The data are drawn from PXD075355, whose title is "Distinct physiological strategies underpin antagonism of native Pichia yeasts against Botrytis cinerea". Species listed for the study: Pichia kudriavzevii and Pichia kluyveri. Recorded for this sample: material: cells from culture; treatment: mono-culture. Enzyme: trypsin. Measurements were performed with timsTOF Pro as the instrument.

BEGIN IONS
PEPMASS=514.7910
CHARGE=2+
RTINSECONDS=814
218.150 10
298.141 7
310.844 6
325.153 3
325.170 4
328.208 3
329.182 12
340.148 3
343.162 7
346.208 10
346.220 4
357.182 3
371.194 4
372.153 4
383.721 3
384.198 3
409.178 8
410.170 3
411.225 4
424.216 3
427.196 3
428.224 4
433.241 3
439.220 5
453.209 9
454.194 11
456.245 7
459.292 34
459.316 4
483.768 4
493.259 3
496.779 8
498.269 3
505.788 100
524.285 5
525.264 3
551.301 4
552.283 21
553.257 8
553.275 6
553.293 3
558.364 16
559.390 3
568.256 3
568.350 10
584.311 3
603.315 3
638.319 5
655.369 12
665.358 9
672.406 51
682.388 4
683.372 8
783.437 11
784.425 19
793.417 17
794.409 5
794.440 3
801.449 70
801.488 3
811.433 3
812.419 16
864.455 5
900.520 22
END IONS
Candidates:
1. QVENVLQAK (prob. 99%)
PTMs: none | Molecular formula: C44H77N13O15 | Precursor error: +1.2 ppm | Bond coverage: 7 of 8 | Order not shown by the fragments: A8-K9
Marked peaks: prec-H2O++ 505.79, y7+ 801.45, y6+ 672.41, y4+ 459.29, y8+ 900.52, b5-H2O+ 552.28, y7-NH3+ 784.43, b7-H2O+ 793.42, y5+ 558.36, a3+ 329.18, y6-NH3+ 655.37, b4-NH3+ 454.19, y7-H2O+ 783.44, y3+ 346.21, y2+ 218.15, b6-H2O+ 665.36, b4-H2O+ 453.21, b5-NH3+ 553.26, b6+ 683.37, int ENVL 456.25, int VEN 343.16, b8-H2O+ 864.46, b7-NH3+ 794.41, b7+ 811.43, b3-NH3+ 340.15, int VEN-H2O 325.15, b3+ 357.18